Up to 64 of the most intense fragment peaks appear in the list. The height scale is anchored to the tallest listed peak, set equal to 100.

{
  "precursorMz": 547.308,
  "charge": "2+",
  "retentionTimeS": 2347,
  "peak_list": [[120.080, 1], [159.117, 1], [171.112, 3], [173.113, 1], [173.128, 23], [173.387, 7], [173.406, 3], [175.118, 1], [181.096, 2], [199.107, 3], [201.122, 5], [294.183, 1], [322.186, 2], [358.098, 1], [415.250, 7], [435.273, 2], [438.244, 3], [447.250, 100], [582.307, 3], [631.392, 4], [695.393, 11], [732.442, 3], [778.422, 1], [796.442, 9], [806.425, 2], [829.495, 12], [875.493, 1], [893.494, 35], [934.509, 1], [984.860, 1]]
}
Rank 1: SIPTLM(ox)LFR (prob. 0.99)
Modified residues: oxidation on M6 | Calculated mass: 1092.6002 Da | Backbone bonds with an ion: 7 of 8 | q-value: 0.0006 | Species: Ferrimicrobium acidiphilum | Precursor neutral mass: 1092.601 Da | Termini: one end was not made by the enzyme | Order not shown by the fragments: S1-I2
Peaks accounted for: {"imm F": 120.08, "int. PT-CO": 171.11, "a2": 173.13, "y1": 175.12, "int. PT-H2O": 181.10, "int. PT": 199.11, "b2": 201.12, "y2": 322.19, "y7-CH4SO²⁺": 415.25, "y3": 435.27, "y7-H2O²⁺": 438.24, "y7²⁺": 447.25, "y4": 582.31, "y5-CH4SO": 631.39, "y5": 695.39, "y6-CH4SO": 732.44, "y6-H2O": 778.42, "y6": 796.44, "y7-CH4SO": 829.50, "y7-H2O": 875.49, "y7": 893.49}

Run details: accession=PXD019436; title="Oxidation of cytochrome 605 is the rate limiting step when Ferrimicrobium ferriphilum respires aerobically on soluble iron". Sample species: Ferrimicrobium acidiphilum DSM 19497. Conditions of this sample: run type: fraction series; strain: DSM 19497; material: cells; fraction: basic reverse phase fraction 05. The proteins were cleaved with trypsin. Mass spectrometer Orbitrap Fusion, fragmentation HCD.